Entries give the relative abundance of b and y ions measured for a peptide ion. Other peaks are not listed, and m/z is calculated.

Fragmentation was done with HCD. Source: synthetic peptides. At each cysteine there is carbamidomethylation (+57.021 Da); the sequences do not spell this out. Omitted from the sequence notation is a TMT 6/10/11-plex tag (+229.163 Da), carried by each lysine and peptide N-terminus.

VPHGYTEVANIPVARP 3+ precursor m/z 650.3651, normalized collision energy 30
116.071	2	y1
270.169	10	y5++
272.172	2	y2
282.179	11	b3++
310.690	28	b4++
329.239	8	b1
343.209	4	y3
392.221	19	b5++
426.291	2	b2
442.277	6	y4
442.745	15	b6++
507.266	85	b7++
539.330	100	y5
556.801	54	b8++
563.350	13	b3
583.830	2	y11++
592.319	43	b9++
620.372	6	b4
649.341	49	b10++
652.414	12	y6
705.883	18	b11++
766.457	31	y7
783.435	6	b5
837.494	43	y8
884.483	2	b6
936.562	16	y9
1013.525	5	b7
1065.605	8	y10
1112.594	1	b8
1166.653	8	y11
1183.631	2	b9
1297.674	2	b10
1329.716	1	y12

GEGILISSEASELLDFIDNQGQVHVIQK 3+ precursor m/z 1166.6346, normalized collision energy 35
287.192	3	b1
376.276	40	y1
416.234	14	b2
427.276	20	y5++
473.256	11	b3
476.811	4	y6++
504.334	52	y2
540.840	2	y7++
569.351	11	y8++
586.340	46	b4
617.418	100	y3
633.380	4	y9++
690.401	22	y10++
699.424	82	b5
716.487	56	y4
747.915	11	y11++
804.457	7	y12++
812.508	96	b6
853.546	92	y5
877.991	14	y13++
899.540	34	b7
935.505	7	y14++
952.614	31	y6
986.572	16	b8
992.047	4	y15++
1048.589	4	y16++
1080.673	7	y7
1115.615	36	b9
1137.694	40	y8
1156.626	2	y18++
1186.652	32	b10
1192.145	2	y19++
1256.666	3	y20++
1265.753	8	y9
1273.684	16	b11
1343.698	3	y22++
1379.796	16	y10
1391.708	9	b24++
1402.726	38	b12
1441.243	5	b25++
1456.782	2	y24++
1494.823	34	y11
1497.785	8	b26++
1515.810	28	b13
1561.814	3	b27++
1607.907	12	y12
1628.894	16	b14
1743.921	32	b15
1754.975	7	y13
1870.002	12	y14
1890.990	9	b16
1983.086	4	y15

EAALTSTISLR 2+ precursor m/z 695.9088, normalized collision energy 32
175.119	96	y1
288.203	8	y2
359.213	94	b1
375.235	11	y3
430.250	50	b2
488.319	9	y4
501.287	54	b3
589.367	10	y5
614.371	54	b4
676.399	21	y6
715.419	33	b5
777.446	40	y7
802.451	23	b6
890.531	46	y8
903.498	43	b7
961.568	52	y9
1016.583	25	b8
1032.605	100	y10
1103.615	37	b9
1216.699	13	b10

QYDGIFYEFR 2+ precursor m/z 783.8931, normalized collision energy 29
175.119	25	y1
322.187	86	y2
358.229	33	b1
451.230	2	y3
521.292	13	b2
614.293	4	y4
636.319	99	b3
693.341	3	b4
761.362	12	y5
806.425	28	b5
931.467	100	y7
953.493	30	b6
1046.494	11	y8
1116.556	16	b7
1209.557	36	y9
1245.599	73	b8
1392.667	14	b9

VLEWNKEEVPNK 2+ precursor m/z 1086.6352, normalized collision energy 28
329.239	20	b1
376.276	22	y1
442.323	11	b2
490.319	3	y2
571.365	24	b3
587.371	100	y3
651.395	4	y7++
679.398	3	b7++
686.440	17	y4
708.417	3	y8++
743.919	19	b8++
757.445	8	b4
793.453	15	b9++
801.456	15	y9++
815.482	10	y5
841.980	2	b10++
865.978	4	y10++
871.488	7	b5
899.001	3	b11++
922.520	11	y11++
944.525	9	y6
1228.745	8	b6
1301.783	5	y7
1357.788	13	b7
1415.826	9	y8
1486.831	36	b8
1585.899	42	b9
1601.905	7	y9
1730.948	6	y10
1844.032	7	y11